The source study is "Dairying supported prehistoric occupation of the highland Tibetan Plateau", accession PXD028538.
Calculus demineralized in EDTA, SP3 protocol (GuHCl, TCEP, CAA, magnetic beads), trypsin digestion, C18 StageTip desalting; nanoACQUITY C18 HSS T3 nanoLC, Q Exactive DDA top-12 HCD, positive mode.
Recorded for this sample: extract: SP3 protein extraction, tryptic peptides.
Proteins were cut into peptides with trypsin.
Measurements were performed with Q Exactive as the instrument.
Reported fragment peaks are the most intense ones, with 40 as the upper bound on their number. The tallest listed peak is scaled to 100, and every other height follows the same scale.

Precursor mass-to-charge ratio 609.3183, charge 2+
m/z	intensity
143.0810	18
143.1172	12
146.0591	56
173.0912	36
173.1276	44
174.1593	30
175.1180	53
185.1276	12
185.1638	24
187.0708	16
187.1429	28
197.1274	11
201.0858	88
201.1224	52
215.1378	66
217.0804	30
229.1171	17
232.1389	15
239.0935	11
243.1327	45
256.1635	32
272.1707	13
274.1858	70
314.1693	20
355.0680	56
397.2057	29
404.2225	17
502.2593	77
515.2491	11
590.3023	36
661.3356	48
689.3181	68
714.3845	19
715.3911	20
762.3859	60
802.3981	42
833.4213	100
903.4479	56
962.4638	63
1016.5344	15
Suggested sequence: AELTINADDVR via the M+1 peak (90%)
PTMs: none; Formula: C50H85N15O20; Theoretical neutral mass: 1215.6095 Da; Bonds covered: 6 of 10; Order not fixed by the main ion series: A1-E2, N6-D9
Peak assignments:
173.0912 → a2
175.1180 → y1
201.0858 → b2
274.1858 → y2
314.1693 → b3
397.2057 → b4-H2O
689.3181 → y6
802.3981 → y7
903.4479 → y8
1016.5344 → y9